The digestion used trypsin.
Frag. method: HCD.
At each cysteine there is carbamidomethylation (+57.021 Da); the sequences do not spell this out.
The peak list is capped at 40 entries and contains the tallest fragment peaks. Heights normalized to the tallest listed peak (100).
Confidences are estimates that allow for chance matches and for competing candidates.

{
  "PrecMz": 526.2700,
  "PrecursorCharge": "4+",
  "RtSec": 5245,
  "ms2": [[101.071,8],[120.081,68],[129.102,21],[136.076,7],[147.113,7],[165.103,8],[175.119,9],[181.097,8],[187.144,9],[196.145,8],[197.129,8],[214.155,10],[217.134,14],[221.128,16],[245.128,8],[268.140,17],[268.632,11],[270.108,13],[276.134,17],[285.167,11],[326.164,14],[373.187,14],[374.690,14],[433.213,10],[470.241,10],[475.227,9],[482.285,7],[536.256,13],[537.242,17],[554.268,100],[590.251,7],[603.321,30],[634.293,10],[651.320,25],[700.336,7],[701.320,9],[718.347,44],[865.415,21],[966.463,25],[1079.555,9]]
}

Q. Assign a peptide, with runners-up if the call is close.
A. QRPGDPPFQITFN[Deamidated]GRENK [probable]

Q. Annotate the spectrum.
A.
101.071: a1
120.081: F immonium
129.102: y1-H2O
147.113: y1
217.134: internal PF-CO
245.128: internal PF
268.140: b2-NH3
268.632: b5-H2O(2+)
270.108: internal PGD
276.134: internal FQ
285.167: b2
326.164: b6(2+)
373.187: internal PFQ
374.690: b7(2+)
433.213: y7(2+)
470.241: internal PPFQ
475.227: y8-NH3(2+)
536.256: b5-H2O
537.242: b5-NH3
554.268: b5
603.321: y5
634.293: b6-NH3
651.320: b6
700.336: y6-H2O
701.320: y6-NH3
718.347: y6
865.415: y7
966.463: y8
1079.555: y9

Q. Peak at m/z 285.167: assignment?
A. At m/z 285.167 the ion is b2, which denotes the first 2 residues (QR), charge 1+.

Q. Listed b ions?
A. b2, b5, b6 and b7.

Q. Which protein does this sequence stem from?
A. Prolyl endopeptidase FAP (FAP, Q12884), residues 174 to 191.